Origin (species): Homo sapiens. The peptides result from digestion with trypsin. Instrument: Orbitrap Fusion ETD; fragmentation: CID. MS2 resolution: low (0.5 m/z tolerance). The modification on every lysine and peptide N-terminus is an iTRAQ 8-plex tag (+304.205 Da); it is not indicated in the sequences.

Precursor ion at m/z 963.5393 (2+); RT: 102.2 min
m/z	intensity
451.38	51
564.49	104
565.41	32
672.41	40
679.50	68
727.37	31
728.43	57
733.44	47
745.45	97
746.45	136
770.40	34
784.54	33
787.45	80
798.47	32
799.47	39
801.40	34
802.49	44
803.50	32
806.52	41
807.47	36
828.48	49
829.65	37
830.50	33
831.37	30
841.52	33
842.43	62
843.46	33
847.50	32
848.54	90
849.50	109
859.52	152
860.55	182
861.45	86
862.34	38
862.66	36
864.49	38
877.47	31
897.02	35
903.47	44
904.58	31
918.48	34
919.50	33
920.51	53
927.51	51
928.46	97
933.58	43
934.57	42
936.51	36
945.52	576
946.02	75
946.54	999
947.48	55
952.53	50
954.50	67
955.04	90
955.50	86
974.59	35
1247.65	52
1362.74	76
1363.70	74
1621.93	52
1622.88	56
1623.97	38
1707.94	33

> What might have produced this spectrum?
NQWQLSADDLK
Estimated confidence: 90%

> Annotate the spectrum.
946.54 a5+
564.49 y2+
745.45 y10-H2O++
848.54 y5-NH3+
955.50 precursor-NH3++
679.50 y3+
1247.65 b8+
451.38 y1+
952.53 y6+
733.44 b3+
974.59 b5+
565.41 y2+ isotope
847.50 y5-H2O+

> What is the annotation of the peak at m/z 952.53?
m/z 952.53 is identified as y6+, representing the last 6 residues (SADDLK), charge 1+.

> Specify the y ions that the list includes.
y1, y2, y3 and y6.